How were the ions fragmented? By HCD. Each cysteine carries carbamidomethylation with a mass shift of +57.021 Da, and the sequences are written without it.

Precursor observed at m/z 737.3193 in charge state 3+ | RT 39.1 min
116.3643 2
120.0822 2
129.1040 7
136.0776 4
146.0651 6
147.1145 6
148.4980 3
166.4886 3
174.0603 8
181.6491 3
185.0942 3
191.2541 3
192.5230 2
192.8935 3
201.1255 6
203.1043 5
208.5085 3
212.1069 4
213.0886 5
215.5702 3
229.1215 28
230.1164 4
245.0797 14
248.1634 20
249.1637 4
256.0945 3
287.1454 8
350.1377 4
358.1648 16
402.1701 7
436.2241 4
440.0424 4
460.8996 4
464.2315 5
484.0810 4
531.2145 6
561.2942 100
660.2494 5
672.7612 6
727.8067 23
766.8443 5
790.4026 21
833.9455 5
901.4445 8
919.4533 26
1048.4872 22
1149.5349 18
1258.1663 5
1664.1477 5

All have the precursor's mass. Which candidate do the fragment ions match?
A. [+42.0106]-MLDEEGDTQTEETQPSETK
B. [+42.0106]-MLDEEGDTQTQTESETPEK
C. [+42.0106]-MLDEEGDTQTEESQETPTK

Candidate A.

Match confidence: 0.99
Fragment annotation: {"561.2942": "y(5)", "229.1215": "int LD", "919.4533": "y(8)", "1048.4872": "y(9)", "790.4026": "y(7)", "248.1634": "y(2)", "1149.5349": "y(10)", "358.1648": "int LDE", "245.0797": "int DE", "287.1454": "b(2)", "901.4445": "y(8)-H2O", "174.0603": "b(1)", "402.1701": "b(3)", "129.1040": "y(1)-H2O", "147.1145": "y(1)", "531.2145": "b(4)", "146.0651": "a(1)", "201.1255": "int LD-CO", "766.8443": "y(14)-H2O++", "464.2315": "y(4)", "660.2494": "b(5)", "230.1164": "int TQ", "212.1069": "int TQ-H2O", "185.0942": "int PS"}